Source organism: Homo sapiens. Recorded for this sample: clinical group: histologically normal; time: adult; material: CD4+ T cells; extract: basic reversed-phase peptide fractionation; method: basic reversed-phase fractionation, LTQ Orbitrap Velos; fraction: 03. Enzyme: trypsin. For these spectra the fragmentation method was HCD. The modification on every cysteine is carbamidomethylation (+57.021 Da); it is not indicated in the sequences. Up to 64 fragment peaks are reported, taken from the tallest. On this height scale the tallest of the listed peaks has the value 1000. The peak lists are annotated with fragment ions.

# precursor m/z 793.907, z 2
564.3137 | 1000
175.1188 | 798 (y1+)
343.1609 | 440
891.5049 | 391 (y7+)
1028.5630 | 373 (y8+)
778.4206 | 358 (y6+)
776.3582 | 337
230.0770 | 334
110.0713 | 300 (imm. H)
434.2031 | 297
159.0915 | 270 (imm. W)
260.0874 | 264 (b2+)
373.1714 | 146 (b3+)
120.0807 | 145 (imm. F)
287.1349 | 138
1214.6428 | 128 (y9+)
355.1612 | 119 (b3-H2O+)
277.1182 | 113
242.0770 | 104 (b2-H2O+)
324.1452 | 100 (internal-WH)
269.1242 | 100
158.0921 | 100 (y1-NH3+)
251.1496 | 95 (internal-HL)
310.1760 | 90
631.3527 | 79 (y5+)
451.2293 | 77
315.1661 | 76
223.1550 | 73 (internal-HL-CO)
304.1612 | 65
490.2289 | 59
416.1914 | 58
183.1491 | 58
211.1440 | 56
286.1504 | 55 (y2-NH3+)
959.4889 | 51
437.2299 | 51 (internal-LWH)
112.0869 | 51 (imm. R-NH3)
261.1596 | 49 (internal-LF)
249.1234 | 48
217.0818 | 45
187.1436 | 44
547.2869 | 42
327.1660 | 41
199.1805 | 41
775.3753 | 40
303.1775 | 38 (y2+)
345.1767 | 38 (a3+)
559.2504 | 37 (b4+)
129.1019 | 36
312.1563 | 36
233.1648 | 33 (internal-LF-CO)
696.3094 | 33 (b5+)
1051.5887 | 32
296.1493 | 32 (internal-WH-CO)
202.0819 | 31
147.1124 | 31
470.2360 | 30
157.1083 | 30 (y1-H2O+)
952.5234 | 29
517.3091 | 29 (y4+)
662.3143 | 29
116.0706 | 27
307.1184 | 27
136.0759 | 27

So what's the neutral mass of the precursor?
Take the m/z, subtract 1.00728, multiply what remains by 2, and you get 1585.799 Da.

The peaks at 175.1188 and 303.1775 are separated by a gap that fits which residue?
Measured gap 128.0587 versus residue mass 128.0586: a match to glutamine (Q).

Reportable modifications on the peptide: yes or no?
Yes, as follows: carbamylation on the N-terminus.

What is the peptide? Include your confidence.
(carb)-DTLWHLFNTLQR - very strong

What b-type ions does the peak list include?
b2, b3, b4 and b5.

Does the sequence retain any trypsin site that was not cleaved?
No, none.

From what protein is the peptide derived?
Mitochondrial antiviral-signaling protein (MAVS, Q7Z434), residues 53 to 64.